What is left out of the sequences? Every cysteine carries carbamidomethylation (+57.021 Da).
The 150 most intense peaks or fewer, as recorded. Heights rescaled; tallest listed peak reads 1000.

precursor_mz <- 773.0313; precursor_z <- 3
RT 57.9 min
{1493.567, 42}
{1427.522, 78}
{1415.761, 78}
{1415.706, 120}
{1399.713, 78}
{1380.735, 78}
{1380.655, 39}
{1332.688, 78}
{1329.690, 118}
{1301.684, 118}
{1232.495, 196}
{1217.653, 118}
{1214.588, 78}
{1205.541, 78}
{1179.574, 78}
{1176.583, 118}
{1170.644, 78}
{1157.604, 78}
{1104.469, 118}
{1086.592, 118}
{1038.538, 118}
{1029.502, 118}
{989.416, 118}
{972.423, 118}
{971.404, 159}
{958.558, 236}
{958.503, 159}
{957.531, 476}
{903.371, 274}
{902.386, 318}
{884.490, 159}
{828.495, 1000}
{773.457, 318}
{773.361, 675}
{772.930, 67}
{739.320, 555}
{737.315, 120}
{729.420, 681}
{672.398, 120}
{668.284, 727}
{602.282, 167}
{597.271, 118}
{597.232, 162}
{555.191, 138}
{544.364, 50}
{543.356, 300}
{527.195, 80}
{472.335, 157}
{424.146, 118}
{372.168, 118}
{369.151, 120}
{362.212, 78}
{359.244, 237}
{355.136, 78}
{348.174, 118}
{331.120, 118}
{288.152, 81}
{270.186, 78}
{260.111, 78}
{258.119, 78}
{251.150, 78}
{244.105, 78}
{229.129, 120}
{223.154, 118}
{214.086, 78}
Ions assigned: 223.154 a2 | 251.150 b2 | 359.244 y3 | 543.356 y5 | 544.364 y5 isotope | 668.284 b6 | 672.398 y6 | 729.420 y7 | 739.320 b7 | 828.495 y8 | 902.386 b8 | 957.531 y9 | 971.404 b9-H2O | 989.416 b9 | 1232.495 b11 | 1415.706 y13
Proposed sequence: HIDCAAAYSNEQEVGEALALR
Assignment confidence: high, 99%
Modified residues: only the fixed ones
Formula: C97H153N29O35S
Share of listed intensity explained: 46%
Cleavages seen: 12 of 20
Precursor neutral mass: 2316.072 Da
Order taken from the database: H1-I2, D3-A6, N10-E11, A17-L18, A19-R21

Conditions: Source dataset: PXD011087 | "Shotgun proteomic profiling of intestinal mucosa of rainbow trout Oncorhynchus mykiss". In terms of species, the sample is from Oncorhynchus mykiss. Rainbow trout were bath-exposed to Yersinia ruckeri biotype 1 (CSF007-82) or biotype 2 (A7959-11), or mock-exposed to sterile broth, and the posterior intestinal mucosa was sampled to profile proteome changes. Pools of three fish form three biological replicates per group; these runs are the information-dependent acquisition runs at 3 days post exposure. Conditions of this sample: material: posterior intestinal mucosa; treatment: mock exposure (sterile tryptic soya broth); time: 3 days post exposure; extract: FASP tryptic digest. Digest: trypsin. Acquisition was done on TripleTOF 5600.